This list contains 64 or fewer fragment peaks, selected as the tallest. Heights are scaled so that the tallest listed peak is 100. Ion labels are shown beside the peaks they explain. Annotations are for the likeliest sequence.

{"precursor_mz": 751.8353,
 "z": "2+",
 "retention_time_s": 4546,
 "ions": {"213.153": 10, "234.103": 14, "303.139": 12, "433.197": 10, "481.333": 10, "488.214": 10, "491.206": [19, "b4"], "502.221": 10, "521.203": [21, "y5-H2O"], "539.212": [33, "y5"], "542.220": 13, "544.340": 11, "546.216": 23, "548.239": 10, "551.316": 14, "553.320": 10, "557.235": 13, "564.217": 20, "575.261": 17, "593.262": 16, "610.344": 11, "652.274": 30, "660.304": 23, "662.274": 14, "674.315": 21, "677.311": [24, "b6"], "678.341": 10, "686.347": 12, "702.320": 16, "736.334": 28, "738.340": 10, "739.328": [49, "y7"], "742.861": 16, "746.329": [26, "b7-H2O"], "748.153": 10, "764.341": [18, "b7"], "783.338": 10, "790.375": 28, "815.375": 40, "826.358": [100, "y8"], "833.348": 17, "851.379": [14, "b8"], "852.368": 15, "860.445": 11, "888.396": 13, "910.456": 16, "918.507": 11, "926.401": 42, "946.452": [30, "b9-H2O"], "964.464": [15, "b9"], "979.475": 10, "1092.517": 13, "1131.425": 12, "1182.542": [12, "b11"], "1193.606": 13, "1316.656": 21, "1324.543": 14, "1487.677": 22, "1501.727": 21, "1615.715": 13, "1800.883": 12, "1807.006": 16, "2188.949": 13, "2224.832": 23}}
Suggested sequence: IDFDSVSSIM[Oxidation]ASSQ (90%)
PTMs: oxidation on M10; Formula: C62H99N15O26S; Monoisotopic mass: 1501.6606 Da; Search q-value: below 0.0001; Protein match: Eukaryotic translation initiation factor 3 subunit K (EIF3K, Q9UBQ5); Species: Homo sapiens; Residues the ladder does not order: I1-D4, S5-V6, M10-A11, S12-Q14

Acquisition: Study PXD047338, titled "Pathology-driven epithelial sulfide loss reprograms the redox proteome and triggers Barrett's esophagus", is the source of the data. This one is from Homo sapiens. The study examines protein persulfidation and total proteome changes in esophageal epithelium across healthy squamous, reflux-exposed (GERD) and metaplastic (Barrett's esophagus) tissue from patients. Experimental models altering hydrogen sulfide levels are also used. Recorded for this sample: material: esophageal biopsy. Proteolysis was carried out with trypsin. The mass spectrometer used for acquisition was timsTOF Pro 2.